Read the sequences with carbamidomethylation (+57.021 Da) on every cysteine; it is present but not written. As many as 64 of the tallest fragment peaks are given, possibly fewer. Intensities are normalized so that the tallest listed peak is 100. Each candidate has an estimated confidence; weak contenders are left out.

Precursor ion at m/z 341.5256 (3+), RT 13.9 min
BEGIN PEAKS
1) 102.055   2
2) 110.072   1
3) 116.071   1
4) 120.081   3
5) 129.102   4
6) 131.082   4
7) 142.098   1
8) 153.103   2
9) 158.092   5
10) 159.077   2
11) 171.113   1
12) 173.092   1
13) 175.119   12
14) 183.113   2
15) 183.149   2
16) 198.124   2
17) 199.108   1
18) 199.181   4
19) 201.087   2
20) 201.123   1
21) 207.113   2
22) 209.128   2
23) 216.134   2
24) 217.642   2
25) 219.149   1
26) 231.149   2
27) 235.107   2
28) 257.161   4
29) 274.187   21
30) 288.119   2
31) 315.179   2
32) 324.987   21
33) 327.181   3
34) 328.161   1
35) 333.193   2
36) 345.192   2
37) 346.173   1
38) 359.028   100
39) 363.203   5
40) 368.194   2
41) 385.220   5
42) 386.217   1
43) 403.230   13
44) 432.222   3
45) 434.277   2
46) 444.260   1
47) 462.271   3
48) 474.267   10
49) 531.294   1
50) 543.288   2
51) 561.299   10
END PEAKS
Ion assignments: 175.12 (y1); 274.19 (y2); 403.23 (y3); 474.27 (y4); 561.30 (y5); 216.13 (b2); 363.20 (b3); 462.27 (b4); 158.09 (y1-NH3); 257.16 (y2-NH3); 385.22 (y3-H2O); 543.29 (y5-H2O); 198.12 (b2-H2O); 199.11 (b2-NH3); 345.19 (b3-H2O); 346.17 (b3-NH3); 444.26 (b4-H2O); 531.29 (b5-H2O); 434.28 (a4); 288.12 (int(SAE)); 102.06 (E immonium); 120.08 (F immonium)
Rank 1: KSFVSAEVR, probability 99%
Monoisotopic mass: 1021.5556 Da
Matched intensity: 38%
Bonds covered: 7 of 8
Organism: Vibrio cholerae
Measured neutral mass: 1021.555 Da
Residues the ladder does not order: K1-S2

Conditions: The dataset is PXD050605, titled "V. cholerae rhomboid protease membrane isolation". The sample derives from Vibrio cholerae O1 biovar El Tor str. N16961. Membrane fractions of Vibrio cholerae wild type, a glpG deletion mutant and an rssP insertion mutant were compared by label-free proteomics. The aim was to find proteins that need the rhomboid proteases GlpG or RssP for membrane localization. Conditions of this sample: strain: N16961; material: membrane fraction; fraction: gel band 10. Protein cleavage by trypsin. Source instrument: Orbitrap Fusion Lumos.